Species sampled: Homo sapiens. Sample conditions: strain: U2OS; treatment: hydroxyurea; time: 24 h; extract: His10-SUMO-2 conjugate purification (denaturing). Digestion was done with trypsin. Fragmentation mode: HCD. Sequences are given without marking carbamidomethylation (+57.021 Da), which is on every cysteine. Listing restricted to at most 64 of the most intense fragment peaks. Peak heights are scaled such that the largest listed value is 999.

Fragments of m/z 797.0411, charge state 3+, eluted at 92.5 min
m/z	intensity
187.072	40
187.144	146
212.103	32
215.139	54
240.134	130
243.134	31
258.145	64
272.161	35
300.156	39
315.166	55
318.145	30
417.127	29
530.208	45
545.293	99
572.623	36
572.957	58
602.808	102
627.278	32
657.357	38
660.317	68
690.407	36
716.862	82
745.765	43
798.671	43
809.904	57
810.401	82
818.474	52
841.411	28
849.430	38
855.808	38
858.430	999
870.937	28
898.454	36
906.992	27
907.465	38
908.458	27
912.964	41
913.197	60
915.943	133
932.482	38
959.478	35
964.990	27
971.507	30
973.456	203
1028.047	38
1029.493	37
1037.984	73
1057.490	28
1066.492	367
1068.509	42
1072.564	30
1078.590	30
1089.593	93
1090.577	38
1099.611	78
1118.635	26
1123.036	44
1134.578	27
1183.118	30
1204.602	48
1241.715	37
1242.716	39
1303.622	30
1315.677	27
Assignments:
1089.593  y9
545.293  y9^2+
1204.602  y10 +D
602.808  y10^2+
660.317  y11^2+ +D
716.862  y12^2+ +L
809.904  y13^2+ +W
858.430  y14^2+ +P
915.943  y15^2+ +D
973.456  y16^2+ +D
1037.984  y17^2+ +E
1066.492  y18^2+ +G
1123.036  y19^2+ +L
258.145  b2 +(+43.01)-TL
315.166  b3 +G
971.507  y8-17
1072.564  y9-17
849.430  y14-18^2+
1057.490  y18-18^2+
240.134  b2-18
187.072  int(GE)
215.139  int(IE-28)
243.134  int(IE)
300.156  int(LGE)
417.127  int(GEDD)
627.278  int(PWLDD)
810.401  y13^2+ M+1
Assignment: (+43.01)-TLGEDDPWLDDTAAWIERSR, 99%
Mods: carbamylation on the N-terminus | Molecular formula: C103H153N29O37 | Monoisotopic mass: 2388.0982 Da | Source protein: U4/U6.U5 tri-snRNP-associated protein 1 (SART1, O43290) | Taxon: Homo sapiens | Observed mass: 2388.101 Da